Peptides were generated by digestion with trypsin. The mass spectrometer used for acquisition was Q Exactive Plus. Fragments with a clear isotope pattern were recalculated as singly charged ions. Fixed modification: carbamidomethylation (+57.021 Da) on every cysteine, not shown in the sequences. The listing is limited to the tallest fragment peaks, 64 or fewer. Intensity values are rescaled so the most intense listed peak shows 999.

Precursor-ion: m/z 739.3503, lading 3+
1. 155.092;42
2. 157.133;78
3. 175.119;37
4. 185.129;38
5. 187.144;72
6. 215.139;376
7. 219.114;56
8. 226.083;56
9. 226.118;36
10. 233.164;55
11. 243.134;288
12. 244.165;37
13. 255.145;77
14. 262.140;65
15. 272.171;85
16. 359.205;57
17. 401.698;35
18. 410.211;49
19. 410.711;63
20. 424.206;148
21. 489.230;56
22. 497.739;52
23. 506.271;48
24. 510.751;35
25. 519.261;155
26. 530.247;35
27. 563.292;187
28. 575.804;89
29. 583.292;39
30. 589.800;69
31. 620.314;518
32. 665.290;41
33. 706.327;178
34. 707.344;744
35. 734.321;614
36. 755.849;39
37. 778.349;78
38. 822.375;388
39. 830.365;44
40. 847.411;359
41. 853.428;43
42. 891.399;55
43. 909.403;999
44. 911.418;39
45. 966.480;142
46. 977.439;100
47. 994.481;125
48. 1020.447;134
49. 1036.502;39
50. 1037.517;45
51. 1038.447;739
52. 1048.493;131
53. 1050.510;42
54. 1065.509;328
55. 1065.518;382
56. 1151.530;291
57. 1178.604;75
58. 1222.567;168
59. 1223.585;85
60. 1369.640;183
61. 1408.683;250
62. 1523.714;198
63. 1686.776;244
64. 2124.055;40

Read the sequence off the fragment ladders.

Since the precursor at m/z 739.3503 has charge 3+, its neutral mass is 2215.029 Da.

y series, read from the C-terminus, beginning at water plus a proton (19.018):
y1 175.119: +156.101 = R
y2 272.171: +97.052 = P
y3 359.205: +87.034 = S
y4 506.271: +147.066 = F
y5 563.292: +57.021 = G
y6 620.314: +57.022 = G
y7 707.344: +87.030 = S
y8 822.375: +115.031 = D
y9 909.403: +87.028 = S
y10 1038.447: +129.044 = E
y11 1151.530: +113.083 = L/I
y12 1222.567: +71.037 = A
y13 1369.640: +147.073 = F
The last y ion falls 846.40 short of MH+, which corresponds to an unread stretch

b ions: N-terminus first, starting mass one proton (1.007):
b 226.083: +225.076 = an unread stretch
b 734.321: +508.238 = an unread stretch
b 847.411: +113.090 = L/I
b 994.481: +147.070 = F
b 1065.509: +71.028 = A
b 1178.604: +113.095 = L/I

These singly charged ions give only part of the sequence: <225.076><508.238>LFALESDSGGFSPR. Leu and Ile weigh the same, so both are written L.

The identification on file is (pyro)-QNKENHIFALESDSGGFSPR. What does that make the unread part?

- (pyro)-QN: calculated 225.075, observed 225.076
- KENH: calculated 508.239, observed 508.238
The peptide's calculated mass is 2215.029 Da.

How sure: 0.99
Fragment annotation:
157.133 internal AL-CO
175.119 y(1)
185.129 internal AL
215.139 internal LE-CO
219.114 internal FA
226.083 b(2)
243.134 internal LE
255.145 y(2)-NH3
272.171 y(2)
359.205 y(3)
424.206 b(7)^2
489.230 b(8)-NH3^2
497.739 b(8)^2
506.271 y(4)
563.292 y(5)
589.800 b(10)^2
620.314 y(6)
706.327 a(6)
707.344 y(7)
734.321 b(6)
822.375 y(8)
847.411 b(7)
891.399 y(9)-H2O
909.403 y(9)
966.480 a(8)
977.439 b(8)-NH3
994.481 b(8)
1020.447 y(10)-H2O
1037.517 a(9)
1038.447 y(10)
1048.493 b(9)-NH3
1065.509 b(9)
1151.530 y(11)
1178.604 b(10)
1222.567 y(12)
1369.640 y(13)